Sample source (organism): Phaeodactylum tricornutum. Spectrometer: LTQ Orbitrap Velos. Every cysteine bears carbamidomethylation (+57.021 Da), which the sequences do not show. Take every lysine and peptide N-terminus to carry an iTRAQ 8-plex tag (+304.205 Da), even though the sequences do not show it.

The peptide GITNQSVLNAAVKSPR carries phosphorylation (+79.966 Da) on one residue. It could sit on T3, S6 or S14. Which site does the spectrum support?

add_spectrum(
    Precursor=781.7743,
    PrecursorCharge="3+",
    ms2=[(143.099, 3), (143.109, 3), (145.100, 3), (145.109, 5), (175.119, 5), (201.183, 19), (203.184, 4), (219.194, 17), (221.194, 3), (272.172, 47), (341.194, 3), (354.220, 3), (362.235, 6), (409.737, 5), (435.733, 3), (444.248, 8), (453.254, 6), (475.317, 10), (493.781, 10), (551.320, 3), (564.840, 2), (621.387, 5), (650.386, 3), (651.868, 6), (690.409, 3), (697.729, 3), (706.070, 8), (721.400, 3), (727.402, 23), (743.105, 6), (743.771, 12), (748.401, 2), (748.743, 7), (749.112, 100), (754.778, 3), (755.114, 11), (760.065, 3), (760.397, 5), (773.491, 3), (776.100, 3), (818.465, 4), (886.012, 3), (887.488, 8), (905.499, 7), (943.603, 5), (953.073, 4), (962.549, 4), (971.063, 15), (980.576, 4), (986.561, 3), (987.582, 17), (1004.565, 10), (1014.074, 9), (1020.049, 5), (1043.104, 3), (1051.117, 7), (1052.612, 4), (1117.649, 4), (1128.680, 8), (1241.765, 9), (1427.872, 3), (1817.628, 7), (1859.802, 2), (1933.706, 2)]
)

A fit to b(6)+ at 905.499, b(13)++ at 953.073 and b(7)+ at 1004.565 is obtained with S14 and not with S6. There is a fit between b(5)+ at 818.465, b(6)+ at 905.499 and b(7)+ at 1004.565 and S14, and none between b(5)+ at 818.465, b(6)+ at 905.499 and b(7)+ at 1004.565 and T3. The modification lies on S14, hence GITNQSVLNAAVKS(+79.97)PR.

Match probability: 0.99
Assigned peaks: 749.112 -> precursor-H3PO4+++, 272.172 -> y(2)+, 987.582 -> b(14)-H3PO4++, 1004.565 -> b(7)+, 475.317 -> b(2)+, 1241.765 -> y(9)-H3PO4+, 1128.680 -> y(8)-H3PO4+, 887.488 -> b(6)-H2O+, 905.499 -> b(6)+, 362.235 -> b(1)+, 175.119 -> y(1)+, 621.387 -> y(9)-H3PO4++, 943.603 -> y(6)-H3PO4+, 818.465 -> b(5)+, 953.073 -> b(13)++, 1117.649 -> b(8)+, 776.100 -> precursor-NH3+++, 690.409 -> b(4)+, 886.012 -> y(14)-H3PO4++, 773.491 -> y(4)-H3PO4+, 1427.872 -> y(11)-H3PO4+, 986.561 -> b(7)-H2O+, 341.194 -> y(3)-H3PO4+, 564.840 -> y(8)-H3PO4++